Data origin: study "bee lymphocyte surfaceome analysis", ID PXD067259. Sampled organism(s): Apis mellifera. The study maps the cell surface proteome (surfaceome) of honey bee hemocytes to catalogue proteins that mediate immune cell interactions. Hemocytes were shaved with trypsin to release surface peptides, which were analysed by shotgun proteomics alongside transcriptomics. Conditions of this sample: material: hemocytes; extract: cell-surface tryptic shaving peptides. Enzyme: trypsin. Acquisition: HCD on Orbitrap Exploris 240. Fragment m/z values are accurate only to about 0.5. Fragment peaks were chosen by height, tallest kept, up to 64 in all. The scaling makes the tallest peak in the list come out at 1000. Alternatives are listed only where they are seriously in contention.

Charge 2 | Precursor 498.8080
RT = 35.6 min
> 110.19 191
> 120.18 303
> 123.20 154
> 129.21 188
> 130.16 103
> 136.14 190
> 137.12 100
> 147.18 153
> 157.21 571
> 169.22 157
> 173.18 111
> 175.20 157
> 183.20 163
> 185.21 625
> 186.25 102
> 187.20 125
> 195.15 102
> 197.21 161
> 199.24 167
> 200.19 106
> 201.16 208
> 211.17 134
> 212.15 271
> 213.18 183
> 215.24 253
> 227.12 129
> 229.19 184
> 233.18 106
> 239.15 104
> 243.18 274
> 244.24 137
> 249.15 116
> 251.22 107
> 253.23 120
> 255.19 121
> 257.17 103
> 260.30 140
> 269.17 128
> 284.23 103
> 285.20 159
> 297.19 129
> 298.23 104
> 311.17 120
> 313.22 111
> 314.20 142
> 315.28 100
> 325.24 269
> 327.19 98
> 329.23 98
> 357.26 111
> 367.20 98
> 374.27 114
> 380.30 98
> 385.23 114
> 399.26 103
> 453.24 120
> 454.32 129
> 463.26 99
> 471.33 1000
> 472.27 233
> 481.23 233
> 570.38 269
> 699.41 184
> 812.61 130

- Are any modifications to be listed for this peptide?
  No reportable modification.

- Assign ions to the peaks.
  147.18 = y1 | 260.30 = y2 | 374.27 = y3 | 471.33 = y4 | 570.38 = y5 | 699.41 = y6 | 812.61 = y7 | 185.21 = b2 | 129.21 = y1-18 | 357.26 = y3-17 | 157.21 = a2 | 472.27 = y4 M+1

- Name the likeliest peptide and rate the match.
  1) LALEVPNLK 99%